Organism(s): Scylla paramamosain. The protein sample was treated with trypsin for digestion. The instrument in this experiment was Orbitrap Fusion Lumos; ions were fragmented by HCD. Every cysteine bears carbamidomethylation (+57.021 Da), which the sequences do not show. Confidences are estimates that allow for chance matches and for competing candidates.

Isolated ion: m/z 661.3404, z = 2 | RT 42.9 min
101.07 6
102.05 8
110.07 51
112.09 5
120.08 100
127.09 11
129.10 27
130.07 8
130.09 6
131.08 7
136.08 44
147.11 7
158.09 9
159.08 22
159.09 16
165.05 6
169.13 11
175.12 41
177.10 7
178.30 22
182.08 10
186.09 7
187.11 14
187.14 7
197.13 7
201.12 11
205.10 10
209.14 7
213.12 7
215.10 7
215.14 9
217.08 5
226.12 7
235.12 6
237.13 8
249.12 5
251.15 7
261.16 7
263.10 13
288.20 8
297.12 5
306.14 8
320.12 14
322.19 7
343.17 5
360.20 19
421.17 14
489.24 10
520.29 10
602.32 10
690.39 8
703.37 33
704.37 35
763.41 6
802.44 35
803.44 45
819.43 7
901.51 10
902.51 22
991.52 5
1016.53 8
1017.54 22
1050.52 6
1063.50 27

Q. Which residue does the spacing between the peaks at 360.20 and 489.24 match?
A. The residue mass of glutamate (E) is 129.04, which matches the gap of 129.04.

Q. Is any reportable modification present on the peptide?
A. Modifications to report: none.

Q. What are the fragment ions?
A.
175.12	y_1+ +R
360.20	y_3+ +GQ
489.24	y_4+ +E
602.32	y_5+ +L
703.37	y_6+ +T
802.44	y_7+ +V
901.51	y_8+ +V
1016.53	y_9+ +D
159.08	b_2+ +TG
306.14	b_3+ +F
421.17	b_4+ +D
158.09	y_1-NH3+
343.17	y_3-NH3+
131.08	a_2+
320.12	internal GFD
101.07	imm Q
102.05	imm E
112.09	imm R-NH3
120.08	imm F

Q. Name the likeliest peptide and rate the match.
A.
* TGFDVVTLEGQR, 0.99

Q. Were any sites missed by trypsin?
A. There are none.